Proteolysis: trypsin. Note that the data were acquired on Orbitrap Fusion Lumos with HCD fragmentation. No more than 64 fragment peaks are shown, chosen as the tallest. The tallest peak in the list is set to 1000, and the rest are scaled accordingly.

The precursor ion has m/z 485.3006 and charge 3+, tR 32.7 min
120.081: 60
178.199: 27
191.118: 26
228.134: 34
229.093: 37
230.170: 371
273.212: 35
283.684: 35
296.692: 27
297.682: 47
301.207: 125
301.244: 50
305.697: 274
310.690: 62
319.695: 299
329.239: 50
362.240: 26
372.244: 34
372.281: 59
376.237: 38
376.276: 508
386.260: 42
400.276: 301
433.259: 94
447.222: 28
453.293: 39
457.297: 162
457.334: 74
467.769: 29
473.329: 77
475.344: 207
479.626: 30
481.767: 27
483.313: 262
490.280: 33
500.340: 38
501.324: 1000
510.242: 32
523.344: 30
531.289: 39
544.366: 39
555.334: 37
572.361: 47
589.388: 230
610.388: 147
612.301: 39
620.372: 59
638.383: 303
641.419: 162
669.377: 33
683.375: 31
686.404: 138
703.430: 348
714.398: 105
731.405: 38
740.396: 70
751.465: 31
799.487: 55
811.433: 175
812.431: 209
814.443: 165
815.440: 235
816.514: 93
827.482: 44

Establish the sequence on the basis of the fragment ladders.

The precursor at m/z 485.3006, charge 3+, has a neutral mass of 1452.880 Da.

y ions: C-terminus first, starting mass water plus a proton (19.018):
y1 376.276: +357.258 = K(+229.16)
y2 475.344: +99.068 = V
y3 589.388: +114.044 = N
y4 703.430: +114.042 = N
y5 816.514: +113.084 = L/I
Remainder from the last y ion to MH+: 637.37 = residues not identified by this step

The b series is read from the N-terminus and starts from a proton (1.007):
b1 301.207: +300.200 = A with the terminal +229.16
b2 400.276: +99.069 = V
b3 501.324: +101.048 = T
b4 638.383: +137.059 = H
b5 751.465: +113.082 = L/I

The peptide assignment is (+229.16)-AVTHLNNVK(+229.16), for which the calculated mass is 1452.882 Da. Note that the steps do not separate L from I.

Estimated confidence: 0.99
What each peak is: 501.32 (b3); 376.28 (y1); 230.17 (intact tag); 703.43 (y4); 638.38 (b4); 400.28 (b2); 319.70 (b4 2+); 483.31 (b3-H2O); 589.39 (y3); 475.34 (y2); 610.39 (a4); 686.40 (y4-NH3); 301.21 (b1); 433.26 (b6 2+); 816.51 (y5); 473.33 (a3); 457.33 (y2-H2O); 310.69 (b4-H2O 2+); 372.28 (a2); 620.37 (b4-H2O); 799.49 (y5-NH3); 572.36 (y3-NH3); 376.24 (b5 2+); 229.09 (NN internal); 273.21 (a1); 228.13 (LN internal); 490.28 (b7 2+); 751.47 (b5); 479.63 (p-NH3 3+); 481.77 (b7-NH3 2+)